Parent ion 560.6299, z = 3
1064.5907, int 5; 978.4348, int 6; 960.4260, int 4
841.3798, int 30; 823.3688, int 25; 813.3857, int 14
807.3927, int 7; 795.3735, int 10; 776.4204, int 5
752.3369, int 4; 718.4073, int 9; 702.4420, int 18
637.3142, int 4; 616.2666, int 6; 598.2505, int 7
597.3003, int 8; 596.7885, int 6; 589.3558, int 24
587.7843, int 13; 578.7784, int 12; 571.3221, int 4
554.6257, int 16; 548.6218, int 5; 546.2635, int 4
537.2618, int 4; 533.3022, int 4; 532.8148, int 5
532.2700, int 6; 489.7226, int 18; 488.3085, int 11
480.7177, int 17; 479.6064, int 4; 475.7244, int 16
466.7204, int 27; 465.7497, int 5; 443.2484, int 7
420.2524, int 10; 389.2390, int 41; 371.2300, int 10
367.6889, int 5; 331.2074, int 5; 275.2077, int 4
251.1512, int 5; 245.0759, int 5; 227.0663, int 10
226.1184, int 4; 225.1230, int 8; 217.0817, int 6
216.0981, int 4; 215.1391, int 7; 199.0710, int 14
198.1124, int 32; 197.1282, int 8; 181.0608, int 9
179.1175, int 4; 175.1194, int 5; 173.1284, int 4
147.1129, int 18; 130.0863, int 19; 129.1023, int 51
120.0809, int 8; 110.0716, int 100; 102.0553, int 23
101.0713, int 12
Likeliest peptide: EDSQRPGAHLTVK(+114.03)K
Posterior probability: 0.90
Formula: C71H118N22O25 | Calculated monoisotopic mass: 1678.8638 Da | Precursor error: +2.4 ppm | Share of listed intensity explained: 73% | Stretches of unproven order: E1-D2, S3-R5, P6-A8
Assignments: 101.0713 [immonium Q]; 102.0553 [a1]; 110.0716 [immonium H]; 129.1023 [y1-H2O]; 130.0863 [y1-NH3]; 147.1129 [y1]; 197.1282 [internal LT-H2O]; 215.1391 [internal LT]; 216.0981 [internal SQ]; 217.0817 [a2]; 226.1184 [internal PGA]; 227.0663 [b2-H2O]; 245.0759 [b2]; 251.1512 [internal HL]; 371.2300 [y2-H2O]; 389.2390 [y2]; 420.2524 [y6^2]; 443.2484 [internal TVK(+114.03)]; 480.7177 [b9-H2O^2]; 488.3085 [y3]; 489.7226 [b9^2]; 532.8148 [y9^2]; 537.2618 [b10-H2O^2]; 546.2635 [b10^2]; 554.6257 [prec-H2O^3]; 587.7843 [b11-H2O^2]; 589.3558 [y4]; 596.7885 [b11^2]; 598.2505 [b5-H2O]; 616.2666 [b5]; 637.3142 [b12-H2O^2]; 702.4420 [y5]; 718.4073 [y12^2]; 752.3369 [b7-H2O]; 813.3857 [a8]; 823.3688 [b8-H2O]; 841.3798 [b8]; 960.4260 [b9-H2O]; 978.4348 [b9]

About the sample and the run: This one is from Homo sapiens. Sample conditions: material: cells; health: clear cell renal cell carcinoma; treatment: anti-HIF2A pull-down. The digesting enzyme was trypsin. Precursors were fragmented using HCD; instrument: Q Exactive.